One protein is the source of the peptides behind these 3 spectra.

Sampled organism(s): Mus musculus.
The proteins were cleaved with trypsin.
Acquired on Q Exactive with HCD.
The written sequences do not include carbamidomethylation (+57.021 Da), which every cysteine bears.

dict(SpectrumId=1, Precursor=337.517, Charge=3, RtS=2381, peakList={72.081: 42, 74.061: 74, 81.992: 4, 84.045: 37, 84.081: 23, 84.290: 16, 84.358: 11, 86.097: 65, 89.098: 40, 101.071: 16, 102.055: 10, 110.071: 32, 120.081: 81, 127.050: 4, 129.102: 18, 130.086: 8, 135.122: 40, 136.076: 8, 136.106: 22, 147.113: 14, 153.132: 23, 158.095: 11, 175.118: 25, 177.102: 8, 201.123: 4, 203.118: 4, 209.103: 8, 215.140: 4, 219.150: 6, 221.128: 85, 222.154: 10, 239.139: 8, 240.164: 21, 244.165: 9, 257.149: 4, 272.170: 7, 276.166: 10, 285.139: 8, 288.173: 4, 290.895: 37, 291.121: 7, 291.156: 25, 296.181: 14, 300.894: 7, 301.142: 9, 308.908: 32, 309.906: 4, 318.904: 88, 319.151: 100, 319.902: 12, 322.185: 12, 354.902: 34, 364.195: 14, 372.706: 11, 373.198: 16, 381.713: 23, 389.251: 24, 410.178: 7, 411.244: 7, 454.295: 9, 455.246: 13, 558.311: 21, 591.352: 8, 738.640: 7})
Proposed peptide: TFGNHTLSK[Label:13C(6)], 99%
Fragment ions:
153.132	y1
240.164	y2
454.295	y4
591.352	y5
296.181	y5 2+
381.713	y7 2+
455.246	y8 2+
135.122	y1-H2O
136.106	y1-NH3
222.154	y2-H2O
372.706	y7-H2O 2+
373.198	y7-NH3 2+
74.061	a1
221.128	a2
410.178	int GNHT
86.097	Imm-L/I
110.071	Imm-H
120.081	Imm-F

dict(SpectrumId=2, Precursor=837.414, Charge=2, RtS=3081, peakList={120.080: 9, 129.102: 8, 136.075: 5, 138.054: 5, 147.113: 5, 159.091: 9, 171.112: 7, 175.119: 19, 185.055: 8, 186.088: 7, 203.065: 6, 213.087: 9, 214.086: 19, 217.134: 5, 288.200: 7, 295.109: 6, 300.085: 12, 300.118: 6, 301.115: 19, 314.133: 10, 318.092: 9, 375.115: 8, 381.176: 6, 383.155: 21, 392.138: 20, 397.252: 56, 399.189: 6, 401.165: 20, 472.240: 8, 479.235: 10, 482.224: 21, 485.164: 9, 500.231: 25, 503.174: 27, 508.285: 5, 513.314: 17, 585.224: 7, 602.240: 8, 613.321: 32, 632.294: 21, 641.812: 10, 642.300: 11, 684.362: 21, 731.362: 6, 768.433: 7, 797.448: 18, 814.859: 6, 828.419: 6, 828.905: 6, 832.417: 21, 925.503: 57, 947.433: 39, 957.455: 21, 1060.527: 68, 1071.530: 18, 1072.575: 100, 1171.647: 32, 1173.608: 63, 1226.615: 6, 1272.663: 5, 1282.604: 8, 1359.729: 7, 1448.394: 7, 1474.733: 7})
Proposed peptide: DSDGQVFGALASEPFK[Label:13C(6)], 99%
Fragment ions:
397.252	y3
613.321	y5
684.362	y6
797.448	y7
925.503	y9
1072.575	y10
1171.647	y11
203.065	b2
318.092	b3
375.115	b4
503.174	b5
602.240	b6
508.285	y4-H2O
185.055	b2-H2O
300.085	b3-H2O
485.164	b5-H2O
828.905	precursor-NH3 2+
186.088	int GQ
301.115	int DGQ
314.133	int SEP
120.080	Imm-F

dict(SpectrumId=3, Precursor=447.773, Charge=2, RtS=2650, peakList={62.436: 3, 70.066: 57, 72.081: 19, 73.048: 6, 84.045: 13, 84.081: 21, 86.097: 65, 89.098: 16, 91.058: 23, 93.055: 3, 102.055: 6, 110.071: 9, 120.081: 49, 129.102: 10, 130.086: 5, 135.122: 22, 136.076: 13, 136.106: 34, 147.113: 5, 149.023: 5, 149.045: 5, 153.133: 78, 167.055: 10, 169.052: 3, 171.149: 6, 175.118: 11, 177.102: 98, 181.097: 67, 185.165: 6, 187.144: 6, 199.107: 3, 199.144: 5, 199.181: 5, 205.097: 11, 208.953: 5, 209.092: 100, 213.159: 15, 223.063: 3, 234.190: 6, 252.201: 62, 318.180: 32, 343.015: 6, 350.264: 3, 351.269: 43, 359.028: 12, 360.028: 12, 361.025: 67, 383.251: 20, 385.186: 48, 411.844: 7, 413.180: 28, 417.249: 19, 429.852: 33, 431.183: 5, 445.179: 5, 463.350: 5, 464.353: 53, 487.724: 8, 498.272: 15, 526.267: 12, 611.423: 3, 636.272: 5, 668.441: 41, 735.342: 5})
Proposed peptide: EPGFIVVK[Label:13C(6)], 99%
Fragment ions:
153.133	y1
252.201	y2
351.269	y3
464.353	y4
611.423	y5
668.441	y6
383.251	y7 2+
135.122	y1-H2O
136.106	y1-NH3
234.190	y2-H2O
209.092	b2-H2O
413.180	b4-H2O
526.267	b5-H2O
102.055	a1
199.107	a2
171.149	int VV-CO
177.102	int GF-CO
185.165	int IV-CO
199.144	int VV
205.097	int GF
213.159	int IV
318.180	int GFI
417.249	int GFIV
70.066	Imm-P
72.081	Imm-V
84.045	Imm-E-H2O
86.097	Imm-L/I
120.081	Imm-F

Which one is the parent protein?
Oxidation resistance protein 1 (Oxr1, Q4KMM3).

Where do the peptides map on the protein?
EPGFIVVK (617-624), DSDGQVFGALASEPFK (761-776), TFGNHTLSK (843-851).

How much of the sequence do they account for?
Of the 866 residues in the protein, the peptides cover 33, or 4%.